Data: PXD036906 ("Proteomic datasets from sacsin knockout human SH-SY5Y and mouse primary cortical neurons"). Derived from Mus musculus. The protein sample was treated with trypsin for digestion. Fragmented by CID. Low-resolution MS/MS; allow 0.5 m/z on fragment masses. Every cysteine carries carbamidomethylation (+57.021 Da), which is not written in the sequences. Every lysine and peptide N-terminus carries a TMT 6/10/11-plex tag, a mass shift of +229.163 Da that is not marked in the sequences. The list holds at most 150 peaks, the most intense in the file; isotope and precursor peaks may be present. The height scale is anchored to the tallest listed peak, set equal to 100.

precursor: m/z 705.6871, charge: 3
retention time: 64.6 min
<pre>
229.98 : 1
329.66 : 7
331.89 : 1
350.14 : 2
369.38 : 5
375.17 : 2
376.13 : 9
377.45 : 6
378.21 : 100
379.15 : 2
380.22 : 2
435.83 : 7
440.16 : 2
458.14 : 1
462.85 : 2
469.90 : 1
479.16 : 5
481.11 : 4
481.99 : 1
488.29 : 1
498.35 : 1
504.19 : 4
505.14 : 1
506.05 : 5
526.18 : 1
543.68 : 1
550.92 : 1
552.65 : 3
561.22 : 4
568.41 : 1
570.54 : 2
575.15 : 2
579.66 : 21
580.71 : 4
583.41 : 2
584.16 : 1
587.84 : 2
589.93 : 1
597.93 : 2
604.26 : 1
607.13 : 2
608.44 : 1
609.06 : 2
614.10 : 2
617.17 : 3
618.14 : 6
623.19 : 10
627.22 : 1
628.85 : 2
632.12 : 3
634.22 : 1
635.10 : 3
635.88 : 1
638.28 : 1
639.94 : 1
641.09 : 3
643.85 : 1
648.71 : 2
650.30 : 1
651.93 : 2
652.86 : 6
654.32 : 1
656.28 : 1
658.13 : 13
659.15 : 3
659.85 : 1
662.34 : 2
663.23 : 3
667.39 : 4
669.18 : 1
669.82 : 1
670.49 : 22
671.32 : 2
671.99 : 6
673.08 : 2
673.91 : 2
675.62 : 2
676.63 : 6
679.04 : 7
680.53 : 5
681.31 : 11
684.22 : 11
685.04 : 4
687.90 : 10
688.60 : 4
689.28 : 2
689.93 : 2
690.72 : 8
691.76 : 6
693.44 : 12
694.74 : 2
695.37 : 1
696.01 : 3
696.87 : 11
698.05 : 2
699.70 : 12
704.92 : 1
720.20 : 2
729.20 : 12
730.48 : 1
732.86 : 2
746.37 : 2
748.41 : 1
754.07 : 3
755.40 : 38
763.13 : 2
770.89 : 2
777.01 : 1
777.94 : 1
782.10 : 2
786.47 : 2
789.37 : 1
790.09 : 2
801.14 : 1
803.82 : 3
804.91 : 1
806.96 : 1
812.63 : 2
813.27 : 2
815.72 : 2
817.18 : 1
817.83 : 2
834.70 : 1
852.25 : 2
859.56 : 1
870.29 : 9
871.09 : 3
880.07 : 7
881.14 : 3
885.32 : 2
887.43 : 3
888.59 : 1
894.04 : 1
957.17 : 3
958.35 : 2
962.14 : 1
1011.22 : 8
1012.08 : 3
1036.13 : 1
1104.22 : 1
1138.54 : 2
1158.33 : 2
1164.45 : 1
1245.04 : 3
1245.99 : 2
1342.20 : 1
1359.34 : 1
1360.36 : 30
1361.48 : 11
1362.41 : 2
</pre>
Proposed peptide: ESETGFMFSDPPGQK
Confidence: almost certain, 99%
Modifications: only the fixed ones; Mass error: -0.1 ppm; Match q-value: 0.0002; Source protein: SLIT and NTRK-like protein 4 (Slitrk4, Q810B8); Species: Mus musculus; Neutral mass: 2114.039 Da; Stretches of unproven order: E1-F6
Identified fragments: 376.13 y1+ +K, 504.19 y2+ +Q, 561.22 y3+ +G, 658.13 y4+ +P, 755.40 y5+ +P, 378.21 y5++, 957.17 y7+ +SD, 479.16 y7++, 552.65 y8++ +F, 618.14 y9++ +M, 1011.22 b7+, 506.05 b7++, 1158.33 b8+ +F, 579.66 b8++, 623.19 b9++ +S, 1360.36 b10+ +D, 729.20 b11++ +P, 870.29 y6+ or b14++, 699.70 precursor-H2O+++, 505.14 y2+ M+1, 659.15 y4+ M+1, 958.35 y7+ M+1, 1012.08 b7+ M+1, 1361.48 b10+ M+1